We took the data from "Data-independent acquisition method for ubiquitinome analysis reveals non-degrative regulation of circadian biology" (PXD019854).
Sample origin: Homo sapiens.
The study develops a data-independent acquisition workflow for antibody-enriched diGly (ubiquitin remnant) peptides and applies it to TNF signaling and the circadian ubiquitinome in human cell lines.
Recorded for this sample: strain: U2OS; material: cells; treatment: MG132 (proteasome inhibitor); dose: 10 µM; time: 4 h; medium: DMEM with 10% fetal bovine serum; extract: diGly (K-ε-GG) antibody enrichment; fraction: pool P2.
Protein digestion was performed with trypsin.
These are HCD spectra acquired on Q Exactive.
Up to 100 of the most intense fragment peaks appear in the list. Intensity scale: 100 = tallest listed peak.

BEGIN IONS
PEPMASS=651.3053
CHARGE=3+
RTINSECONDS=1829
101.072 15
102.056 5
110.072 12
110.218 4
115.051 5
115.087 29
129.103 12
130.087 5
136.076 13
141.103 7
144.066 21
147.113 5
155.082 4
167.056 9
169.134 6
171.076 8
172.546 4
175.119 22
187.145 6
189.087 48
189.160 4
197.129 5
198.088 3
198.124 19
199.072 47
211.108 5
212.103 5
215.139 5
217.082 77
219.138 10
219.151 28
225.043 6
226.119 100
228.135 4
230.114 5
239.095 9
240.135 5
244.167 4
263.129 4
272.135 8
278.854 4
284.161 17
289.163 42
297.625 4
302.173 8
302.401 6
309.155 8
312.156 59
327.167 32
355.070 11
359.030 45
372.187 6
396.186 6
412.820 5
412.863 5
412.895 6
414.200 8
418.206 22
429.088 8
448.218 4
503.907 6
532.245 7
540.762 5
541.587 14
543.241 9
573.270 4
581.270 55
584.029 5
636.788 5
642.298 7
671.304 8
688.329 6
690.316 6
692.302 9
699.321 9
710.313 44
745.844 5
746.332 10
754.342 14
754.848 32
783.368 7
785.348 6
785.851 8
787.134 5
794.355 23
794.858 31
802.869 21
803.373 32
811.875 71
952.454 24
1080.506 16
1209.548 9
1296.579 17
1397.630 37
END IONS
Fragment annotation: y1 (175.12) | y2 (289.16) | y3 (418.21) | y4 (581.27) | y5 (710.31) | y6 (952.45) | y7 (1080.51) | y7++ (540.76) | y8 (1209.55) | y9 (1296.58) | y10 (1397.63) | y10++ (699.32) | y12++ (811.88) | y12+++ (541.59) | b2 (217.08) | y2-NH3 (272.14) | y5-H2O (692.30) | y7-NH3++ (532.25) | y10-H2O++ (690.32) | y11-H2O++ (754.34) | y12-H2O++ (802.87) | b2-H2O (199.07) | b3-H2O (312.16) | a2 (189.09) | a3 (302.17) | int TI-CO (187.15) | int TI-H2O (197.13) | int PQ-CO (198.12) | int QT-H2O (212.10) | int TI (215.14) | int PQ (226.12) | int QT (230.11) | int PQT-H2O (309.16) | int PQT (327.17) | int K[GG]E (372.19) | int PQTS (414.20) | int PQTSE (543.24) | int PQTSEQ (671.30) | imm(Q) (101.07) | imm(E) (102.06) | imm(Y) (136.08) | y12-H2O++ isotope (803.37)
Suggested sequence: DTIPQTSEQK[GG]EYENR
Probability correct: 0.99
Mass error: +1.1 ppm | Bond coverage: 12 of 14 | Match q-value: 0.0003 | Protein's organism: Homo sapiens